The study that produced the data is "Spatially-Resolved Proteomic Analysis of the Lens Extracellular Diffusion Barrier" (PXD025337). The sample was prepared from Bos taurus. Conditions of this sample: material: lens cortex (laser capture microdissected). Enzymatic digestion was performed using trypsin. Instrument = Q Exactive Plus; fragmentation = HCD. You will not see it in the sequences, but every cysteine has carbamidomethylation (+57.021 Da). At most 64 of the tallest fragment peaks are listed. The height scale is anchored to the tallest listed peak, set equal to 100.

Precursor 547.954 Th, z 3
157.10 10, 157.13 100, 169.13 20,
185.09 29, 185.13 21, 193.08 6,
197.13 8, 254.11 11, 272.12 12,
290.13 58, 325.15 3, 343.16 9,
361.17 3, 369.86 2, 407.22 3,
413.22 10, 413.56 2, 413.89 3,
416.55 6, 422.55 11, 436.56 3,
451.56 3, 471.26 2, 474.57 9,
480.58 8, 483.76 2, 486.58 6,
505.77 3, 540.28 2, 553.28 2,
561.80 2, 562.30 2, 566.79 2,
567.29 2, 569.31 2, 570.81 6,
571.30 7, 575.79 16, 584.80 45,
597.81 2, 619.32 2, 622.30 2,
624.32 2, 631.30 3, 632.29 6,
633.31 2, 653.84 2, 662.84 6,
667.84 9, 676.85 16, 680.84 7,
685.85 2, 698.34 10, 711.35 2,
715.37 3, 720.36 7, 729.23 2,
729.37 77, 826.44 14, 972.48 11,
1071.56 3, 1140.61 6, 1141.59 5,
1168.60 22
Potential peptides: {"AIPVSREEKPSSAPSS": "fairly high, 90%"}
Molecular formula: C69H116N20O26; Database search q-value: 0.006; From protein: Alpha-crystallin A chain (CRYAA, P02470); Taxon: Bos taurus; Observed mass: 1640.840 Da
Ions assigned:
157.10 10 internal-PS-CO, 157.13 100 a(2)+, 169.13 20 internal-PV-CO,
185.09 29 internal-PS, 185.13 21 b(2)+, 193.08 6 y(2)+,
197.13 8 internal-PV, 254.11 11 none, 272.12 12 y(3)-H2O+,
290.13 58 y(3)+, 325.15 3 none, 343.16 9 y(4)-H2O+,
361.17 3 y(4)+, 369.86 2 none, 407.22 3 none,
413.22 10 none, 413.56 2 none, 413.89 3 none,
416.55 6 none, 422.55 11 none, 436.56 3 none,
451.56 3 none, 471.26 2 none, 474.57 9 none,
480.58 8 none, 483.76 2 none, 486.58 6 y(14)+++,
505.77 3 none, 540.28 2 none, 553.28 2 none,
561.80 2 none, 562.30 2 none, 566.79 2 none,
567.29 2 none, 569.31 2 internal-PVSRE, 570.81 6 none,
571.30 7 none, 575.79 16 none, 584.80 45 none,
597.81 2 none, 619.32 2 none, 622.30 2 y(12)-H2O++,
624.32 2 none, 631.30 3 y(12)++, 632.29 6 y(7)+,
633.31 2 none, 653.84 2 none, 662.84 6 none,
667.84 9 none, 676.85 16 none, 680.84 7 y(13)++,
685.85 2 none, 698.34 10 internal-PVSREE, 711.35 2 none,
715.37 3 none, 720.36 7 y(14)-H2O++, 729.23 2 none,
729.37 77 y(14)++, 826.44 14 none, 972.48 11 none,
1071.56 3 none, 1140.61 6 none, 1141.59 5 none,
1168.60 22 none